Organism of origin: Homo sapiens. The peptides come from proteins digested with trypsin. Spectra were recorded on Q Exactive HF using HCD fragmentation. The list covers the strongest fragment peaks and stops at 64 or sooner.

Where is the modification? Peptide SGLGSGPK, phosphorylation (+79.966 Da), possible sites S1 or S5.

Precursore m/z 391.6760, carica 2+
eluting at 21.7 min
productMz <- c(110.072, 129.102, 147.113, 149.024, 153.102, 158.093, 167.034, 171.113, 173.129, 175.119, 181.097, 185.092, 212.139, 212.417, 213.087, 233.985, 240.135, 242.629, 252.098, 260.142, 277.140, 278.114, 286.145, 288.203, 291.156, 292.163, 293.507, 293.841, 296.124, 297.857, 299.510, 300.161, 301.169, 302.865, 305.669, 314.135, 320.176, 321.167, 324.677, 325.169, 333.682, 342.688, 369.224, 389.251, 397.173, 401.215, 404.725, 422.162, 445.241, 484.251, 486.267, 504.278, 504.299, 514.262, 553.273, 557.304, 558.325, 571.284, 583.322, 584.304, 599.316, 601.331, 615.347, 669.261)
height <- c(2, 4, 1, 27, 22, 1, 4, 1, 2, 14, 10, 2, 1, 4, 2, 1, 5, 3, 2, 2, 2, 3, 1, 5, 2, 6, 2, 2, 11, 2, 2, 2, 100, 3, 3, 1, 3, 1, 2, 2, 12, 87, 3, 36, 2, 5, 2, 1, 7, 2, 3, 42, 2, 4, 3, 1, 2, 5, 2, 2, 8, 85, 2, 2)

When tested against y5+ at 445.241, y6+ at 558.325 and y7+ at 615.347, the placement at S1 holds and the placement at S5 does not. S1 bears the modification, and the peptide is S[+79.9663]GLGSGPK.

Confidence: confident, 98%
Interpreted peaks:
m/z 147.113: y1+
m/z 445.241: y5+
m/z 558.325: y6+
m/z 615.347: y7+
m/z 129.102: y1-H2O+
m/z 240.135: b3-H3PO4+
m/z 342.688: precursor-H3PO4++